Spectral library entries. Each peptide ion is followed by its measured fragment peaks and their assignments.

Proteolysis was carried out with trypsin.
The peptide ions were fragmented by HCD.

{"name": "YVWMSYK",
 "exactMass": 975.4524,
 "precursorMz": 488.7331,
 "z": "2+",
 "mz_values": [874.4443, 813.3998, 787.4199, 765.4235, 760.3659, 714.3301, 674.3248, 591.3253, 528.2508, 431.7408, 428.2626, 405.1609, 397.2090, 387.1494, 318.1286, 310.1780, 290.1331, 286.1563, 263.1401, 243.1351, 235.1451, 234.1454, 226.4625, 223.1085, 215.1405, 201.1239, 187.1454, 187.1091, 183.1500, 175.1194, 173.1303, 170.0603, 169.1351, 159.1134, 159.0926, 147.1135, 136.0762, 130.0869, 129.1026, 120.0812],
 "intensity_values": [4, 5, 3, 4, 3, 20, 3, 7, 12, 4, 4, 5, 23, 4, 5, 12, 5, 3, 5, 3, 50, 5, 4, 3, 4, 5, 4, 4, 7, 6, 4, 7, 3, 7, 17, 16, 100, 7, 13, 11],
 "assignment": ["", "y6", "", "", "", "y5", "", "", "y4", "", "", "int(WMS)", "y3", "int(WMS-H2O)", "int(WM)", "y2", "int(WM-CO)", "int(VW)", "b2", "", "a2", "", "", "", "", "", "", "", "", "", "", "", "", "", "Imm-W", "y1", "Imm-Y", "y1-NH3", "y1-H2O", ""]}
Estimated probability: 0.99

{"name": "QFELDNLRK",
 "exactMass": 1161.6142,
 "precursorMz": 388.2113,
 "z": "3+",
 "mz_values": [758.4555, 677.3716, 645.3701, 628.3425, 615.2821, 530.3447, 517.2711, 513.3149, 500.2534, 444.2553, 435.2469, 416.3004, 402.2460, 382.2079, 379.7307, 371.2043, 323.1900, 303.2151, 274.1888, 265.6754, 258.1238, 257.1615, 249.1231, 231.1135, 230.1296, 229.1317, 225.1247, 215.1403, 214.1195, 201.1242, 197.1293, 186.0923, 175.1197, 158.0928, 147.1134, 143.0823, 130.0867, 129.1029, 120.0813, 115.0870],
 "intensity_values": [12, 8, 46, 17, 8, 25, 11, 13, 12, 7, 24, 19, 9, 7, 13, 13, 13, 13, 9, 13, 14, 8, 7, 66, 15, 21, 10, 19, 7, 12, 29, 11, 59, 11, 14, 9, 9, 13, 100, 7],
 "assignment": ["y6", "", "y5", "y5-NH3", "b5-H2O", "y4", "", "y4-NH3", "b4-H2O", "y7 2+", "y7-H2O 2+", "y3", "", "precursor-H2O 3+", "y6 2+", "", "y5 2+", "y2", "", "y4 2+", "b2-H2O", "y4-NH3 2+", "", "", "", "", "", "", "", "", "", "", "", "", "y1", "", "y1-NH3", "y1-H2O", "Imm-F", ""]}
Estimated probability: 0.99

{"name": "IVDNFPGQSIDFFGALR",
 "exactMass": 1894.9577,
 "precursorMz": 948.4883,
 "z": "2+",
 "mz_values": [1683.8291, 1454.7432, 1307.6804, 1290.6548, 1210.6259, 1025.5475, 938.5156, 922.4679, 825.4289, 793.4222, 710.4036, 654.3473, 589.3009, 563.3365, 561.3071, 544.2796, 476.2170, 448.2215, 442.2334, 416.2638, 377.1471, 329.1462, 328.1891, 315.2084, 287.2139, 283.1406, 230.0785, 215.1407, 213.1611, 212.1041, 185.1657, 183.1498, 175.1201, 159.0919, 155.0822, 147.1137, 136.0765, 129.1029, 120.0815, 110.0719],
 "intensity_values": [5, 5, 100, 6, 15, 17, 6, 9, 12, 10, 21, 9, 12, 6, 6, 9, 6, 6, 8, 7, 11, 8, 8, 6, 5, 7, 16, 6, 14, 6, 18, 6, 15, 7, 6, 5, 10, 11, 21, 11],
 "assignment": ["y15", "y13", "y12", "y12-NH3", "y11", "y9", "y8", "", "y7", "", "y6", "y12 2+", "b5", "y5", "a5", "", "int(VDNF)", "", "b4", "y4", "int(DNF)", "int(VDN)", "b3", "", "", "int(PGQ)", "int(DN)", "", "b2", "", "a2", "", "y1", "", "int(PG)", "", "", "", "Imm-F", ""]}
Estimated probability: 0.99

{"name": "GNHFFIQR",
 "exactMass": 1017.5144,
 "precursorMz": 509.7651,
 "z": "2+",
 "mz_values": [847.4598, 831.4283, 738.3829, 737.3781, 718.3511, 712.3956, 710.4017, 563.7737, 563.3334, 501.2591, 492.2497, 455.2242, 438.2236, 424.2359, 416.2646, 410.2133, 309.1319, 303.1795, 292.1039, 291.1210, 286.1511, 285.1339, 264.1101, 257.1407, 249.1602, 201.1249, 186.1252, 186.0888, 185.1293, 175.1199, 172.0739, 158.0934, 157.1345, 147.1137, 143.1189, 136.0763, 130.0868, 129.1029, 120.0815, 110.0719],
 "intensity_values": [8, 8, 15, 7, 7, 8, 65, 7, 51, 8, 8, 7, 6, 15, 8, 6, 20, 7, 21, 21, 9, 12, 9, 10, 13, 6, 6, 6, 9, 42, 6, 7, 20, 24, 7, 46, 20, 65, 16, 100],
 "assignment": ["y6", "", "", "", "", "", "y5", "", "y4", "precursor-NH3 2+", "", "", "", "y6 2+", "y3", "", "b3", "y2", "b3-NH3", "b3-H2O", "y2-NH3", "int(HF)", "", "int(HF-CO)", "", "", "", "", "", "y1", "b2", "y1-NH3", "", "", "", "", "", "", "Imm-F", "Imm-H"]}
Estimated probability: 0.99

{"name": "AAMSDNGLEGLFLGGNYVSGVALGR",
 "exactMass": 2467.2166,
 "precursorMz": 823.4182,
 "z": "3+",
 "mz_values": [1262.6877, 1149.6058, 1132.5848, 1092.5842, 1059.4830, 1035.5660, 946.3980, 921.5281, 825.4197, 795.3754, 758.4583, 723.3345, 659.3866, 652.3044, 572.3566, 416.2652, 233.1665, 232.1416, 229.0964, 228.1356, 227.1028, 226.1204, 215.1408, 212.1034, 211.1451, 201.1243, 197.1292, 183.1497, 175.1201, 171.1141, 169.1344, 159.0930, 147.1136, 143.1185, 143.0818, 136.0764, 129.1029, 120.0814, 115.0872, 110.0718],
 "intensity_values": [13, 50, 13, 15, 12, 10, 10, 16, 21, 8, 54, 13, 90, 8, 25, 18, 10, 14, 8, 11, 7, 11, 7, 7, 10, 10, 8, 13, 28, 13, 8, 12, 12, 9, 7, 60, 27, 100, 8, 17],
 "assignment": ["y13", "y12", "y12-NH3", "y11", "b11", "y10", "b10", "y9", "", "", "y8", "", "y7", "", "y6", "y4", "", "y2", "int(GGN)", "int(LGG)", "", "", "", "", "", "", "", "", "y1", "int(GL)", "", "", "", "int(GL-CO)", "b2", "Imm-Y", "", "Imm-F", "a2", ""]}
Estimated probability: 0.90